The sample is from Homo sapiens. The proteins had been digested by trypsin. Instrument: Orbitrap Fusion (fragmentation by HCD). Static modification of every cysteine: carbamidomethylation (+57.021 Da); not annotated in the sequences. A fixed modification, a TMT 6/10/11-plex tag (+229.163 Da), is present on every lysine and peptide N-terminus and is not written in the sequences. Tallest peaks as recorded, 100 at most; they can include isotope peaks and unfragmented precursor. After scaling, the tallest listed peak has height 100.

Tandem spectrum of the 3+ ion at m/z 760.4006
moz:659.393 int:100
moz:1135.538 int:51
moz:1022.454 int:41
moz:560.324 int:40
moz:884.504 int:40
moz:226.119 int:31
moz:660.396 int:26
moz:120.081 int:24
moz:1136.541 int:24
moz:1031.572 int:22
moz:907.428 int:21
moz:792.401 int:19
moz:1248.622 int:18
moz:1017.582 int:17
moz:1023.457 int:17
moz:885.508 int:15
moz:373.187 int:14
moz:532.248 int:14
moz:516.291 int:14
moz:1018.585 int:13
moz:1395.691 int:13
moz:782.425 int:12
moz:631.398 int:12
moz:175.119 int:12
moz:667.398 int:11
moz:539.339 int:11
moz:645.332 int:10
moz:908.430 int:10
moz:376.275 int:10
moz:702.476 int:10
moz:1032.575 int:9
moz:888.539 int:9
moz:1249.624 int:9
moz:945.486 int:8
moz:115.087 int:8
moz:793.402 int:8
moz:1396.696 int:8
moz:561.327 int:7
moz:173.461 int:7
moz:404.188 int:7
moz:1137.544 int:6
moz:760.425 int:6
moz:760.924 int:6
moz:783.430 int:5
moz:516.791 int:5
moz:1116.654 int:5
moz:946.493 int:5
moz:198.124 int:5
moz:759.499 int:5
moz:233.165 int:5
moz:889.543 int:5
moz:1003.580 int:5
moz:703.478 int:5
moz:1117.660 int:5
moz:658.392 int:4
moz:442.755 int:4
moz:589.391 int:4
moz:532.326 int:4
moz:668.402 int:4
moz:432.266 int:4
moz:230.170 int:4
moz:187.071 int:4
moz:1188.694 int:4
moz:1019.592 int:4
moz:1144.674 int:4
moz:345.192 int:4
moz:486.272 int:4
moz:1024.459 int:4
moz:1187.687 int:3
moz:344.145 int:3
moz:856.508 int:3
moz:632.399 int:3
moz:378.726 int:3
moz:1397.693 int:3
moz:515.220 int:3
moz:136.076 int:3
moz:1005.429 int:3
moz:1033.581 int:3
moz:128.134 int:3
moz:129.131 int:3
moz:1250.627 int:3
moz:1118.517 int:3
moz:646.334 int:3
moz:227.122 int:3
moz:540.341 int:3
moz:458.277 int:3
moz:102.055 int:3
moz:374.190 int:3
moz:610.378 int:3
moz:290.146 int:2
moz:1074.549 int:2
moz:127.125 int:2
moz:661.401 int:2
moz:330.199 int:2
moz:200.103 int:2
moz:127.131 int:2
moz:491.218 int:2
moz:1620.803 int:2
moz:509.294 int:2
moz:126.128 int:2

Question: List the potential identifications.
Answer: TTQVPQFILDDFIQNDR, probability 99%

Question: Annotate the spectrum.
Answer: 120.081 -> immonium F, 126.128 -> reporter ion, 127.125 -> reporter ion, 127.131 -> reporter ion, 128.134 -> reporter ion, 129.131 -> reporter ion, 175.119 -> y1, 198.124 -> int PQ-CO, 226.119 -> int PQ, 227.122 -> int PQ 13C, 230.170 -> whole tag, 290.146 -> y2, 344.145 -> int LDD, 373.187 -> int PQF, 374.190 -> int PQF 13C, 404.188 -> y3, 432.266 -> b2, 486.272 -> int PQFI, 491.218 -> int LDDF, 515.220 -> y4-NH3, 532.248 -> y4, 532.326 -> a3, 560.324 -> b3, 561.327 -> b3 13C, 631.398 -> a4, 632.399 -> a4 13C, 645.332 -> y5, 646.334 -> y5 13C, 659.393 -> b4, 660.396 -> b4 13C, 661.401 -> b4 13C2, 792.401 -> y6, 793.402 -> y6 13C, 856.508 -> a6, 884.504 -> b6, 885.508 -> b6 13C, 907.428 -> y7, 908.430 -> y7 13C, 1003.580 -> a7, 1005.429 -> y8-NH3, 1022.454 -> y8, 1023.457 -> y8 13C, 1024.459 -> y8 13C2, 1031.572 -> b7, 1032.575 -> b7 13C, 1033.581 -> b7 13C2, 1118.517 -> y9-NH3, 1135.538 -> y9, 1136.541 -> y9 13C, 1137.544 -> y9 13C2, 1248.622 -> y10, 1249.624 -> y10 13C, 1250.627 -> y10 13C2, 1395.691 -> y11, 1396.696 -> y11 13C, 1397.693 -> y11 13C2, 1620.803 -> y13

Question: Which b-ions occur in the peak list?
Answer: b2, b3, b4, b6 and b7.

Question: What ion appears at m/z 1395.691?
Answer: It is y11 at m/z 1395.691: the last 11 residues (FILDDFIQNDR), charge 1+.

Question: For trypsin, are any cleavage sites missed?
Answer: No, none.

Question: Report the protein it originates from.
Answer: ATP-dependent RNA helicase A (DHX9, Q08211), residues 418 to 434.